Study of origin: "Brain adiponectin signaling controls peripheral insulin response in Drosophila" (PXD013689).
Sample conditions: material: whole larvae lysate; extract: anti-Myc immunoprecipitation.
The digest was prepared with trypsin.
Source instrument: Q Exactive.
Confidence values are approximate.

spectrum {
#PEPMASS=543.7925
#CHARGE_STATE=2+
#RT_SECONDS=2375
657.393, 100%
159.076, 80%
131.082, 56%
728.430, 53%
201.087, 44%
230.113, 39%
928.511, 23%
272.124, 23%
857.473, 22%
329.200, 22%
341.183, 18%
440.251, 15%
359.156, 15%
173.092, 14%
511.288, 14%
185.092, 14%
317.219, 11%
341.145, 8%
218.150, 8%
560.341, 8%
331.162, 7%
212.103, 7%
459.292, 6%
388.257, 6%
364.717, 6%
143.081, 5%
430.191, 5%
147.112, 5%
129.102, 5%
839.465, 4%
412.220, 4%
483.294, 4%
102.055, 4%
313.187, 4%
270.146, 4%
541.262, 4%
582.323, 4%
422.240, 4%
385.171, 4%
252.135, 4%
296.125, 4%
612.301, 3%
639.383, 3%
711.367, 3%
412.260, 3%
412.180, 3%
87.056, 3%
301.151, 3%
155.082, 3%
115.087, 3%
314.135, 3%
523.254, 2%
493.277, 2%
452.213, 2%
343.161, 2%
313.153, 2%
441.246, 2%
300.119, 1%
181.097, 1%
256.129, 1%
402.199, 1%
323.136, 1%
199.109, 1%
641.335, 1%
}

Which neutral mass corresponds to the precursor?
By the relation M = (m/z − 1.00728) × 2, M is 1085.570 Da.

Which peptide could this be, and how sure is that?
SAAEAPTAAVAK (very high, 99%)

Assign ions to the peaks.
immonium E at 102.055 | int(AA-CO) at 115.087 | y1-H2O at 129.102 | a2 at 131.082 | int(AA) at 143.081 | y1 at 147.112 | int(TA-H2O) at 155.082 | b2 at 159.076 | int(TA) at 173.092 | int(PT-H2O) at 181.097 | int(PT) at 199.109 | int(AE) at 201.087 | b3-H2O at 212.103 | y2 at 218.150 | b3 at 230.113 | int(APT-H2O) at 252.135 | int(APT) at 270.146 | int(AAE) at 272.124 | int(AAVA) at 313.187 | y3 at 317.219 | y7++ at 329.200 | a4 at 331.162 | b4-H2O at 341.145 | int(APTA) at 341.183 | int(AAEA) at 343.161 | b4 at 359.156 | y8++ at 364.717 | y4 at 388.257 | a5 at 402.199 | b5-H2O at 412.180 | b5 at 430.191 | int(PTAAV) at 440.251 | y5 at 459.292 | int(PTAAVA) at 511.288 | y6 at 560.341 | y7-H2O at 639.383 | y7 at 657.393 | y8 at 728.430 | y9-H2O at 839.465 | y9 at 857.473 | y10 at 928.511